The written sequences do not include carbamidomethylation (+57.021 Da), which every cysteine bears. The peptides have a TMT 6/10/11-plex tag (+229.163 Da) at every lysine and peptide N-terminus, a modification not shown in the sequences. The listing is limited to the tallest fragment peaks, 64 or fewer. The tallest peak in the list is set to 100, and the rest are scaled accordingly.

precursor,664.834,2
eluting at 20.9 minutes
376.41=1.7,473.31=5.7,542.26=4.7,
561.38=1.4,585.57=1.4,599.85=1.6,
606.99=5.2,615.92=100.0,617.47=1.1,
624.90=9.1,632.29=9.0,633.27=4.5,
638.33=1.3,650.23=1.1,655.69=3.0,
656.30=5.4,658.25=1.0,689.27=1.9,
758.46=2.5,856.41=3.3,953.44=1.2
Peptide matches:
1. QDS[+79.9663]QGQK | very high
Mods: phosphorylation on S3
Cleavages seen: 2 of 6
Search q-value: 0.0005
Protein match: Protein dispatched homolog 2 (Disp2, Q8CIP5)
Protein positions: 1196-1202
Measured neutral mass: 1327.653 Da
Annotation:
  615.92 prec-H3PO4 2+
  473.31 b2
  542.26 b3-H3PO4
  856.41 y5
  758.46 y5-H3PO4
  561.38 y3

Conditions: organism=Mus musculus. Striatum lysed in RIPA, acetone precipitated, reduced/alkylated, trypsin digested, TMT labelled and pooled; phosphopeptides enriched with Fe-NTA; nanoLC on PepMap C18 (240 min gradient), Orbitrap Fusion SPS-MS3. Sample details: material: striatum; treatment: L-DOPA; extract: phosphopeptide enrichment (Fe-NTA). The protease used was trypsin. Fragmentation: CID; instrument: Orbitrap Fusion. Fragment m/z values are accurate only to about 0.5.